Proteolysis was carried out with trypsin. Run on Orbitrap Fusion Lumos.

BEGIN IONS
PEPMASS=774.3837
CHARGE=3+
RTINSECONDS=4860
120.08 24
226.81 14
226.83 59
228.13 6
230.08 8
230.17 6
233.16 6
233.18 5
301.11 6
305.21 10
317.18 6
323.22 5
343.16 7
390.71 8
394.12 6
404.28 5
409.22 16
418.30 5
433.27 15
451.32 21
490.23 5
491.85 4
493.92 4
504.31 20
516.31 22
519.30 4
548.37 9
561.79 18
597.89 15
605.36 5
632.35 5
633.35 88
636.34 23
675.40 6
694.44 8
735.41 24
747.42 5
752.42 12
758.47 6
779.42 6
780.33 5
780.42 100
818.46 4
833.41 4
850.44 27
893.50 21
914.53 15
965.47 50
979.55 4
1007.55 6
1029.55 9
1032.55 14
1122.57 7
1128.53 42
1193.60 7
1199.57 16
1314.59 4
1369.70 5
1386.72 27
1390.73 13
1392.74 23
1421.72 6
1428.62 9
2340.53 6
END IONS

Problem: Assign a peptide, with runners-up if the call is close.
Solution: (tmtpro)-QAEFLNDAYDDVNLYAR
ID confidence: 99%

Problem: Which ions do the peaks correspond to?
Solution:
120.08: imm. F
228.13: internal LN
230.08: internal ND
301.11: internal NDA
305.21: tag ion
343.16: internal LND
394.12: internal YDD
409.22: y3
433.27: b1
490.23: internal FLND
504.31: b2
605.36: a3
633.35: b3
636.34: y5
735.41: y6
752.42: a4
780.42: b4
833.41: y7-NH3
850.44: y7
893.50: b5
965.47: y8
979.55: a6
1007.55: b6
1122.57: b7
1128.53: y9
1193.60: b8
1199.57: y10
1314.59: y11
1428.62: y12
Further peaks fit a co-eluting peptide: (tmtpro)-VDDLAVDLVER [z=2] - y4 516.31, b4 747.42, b5 818.46, y8 914.53, y9 1029.55, b7 1032.55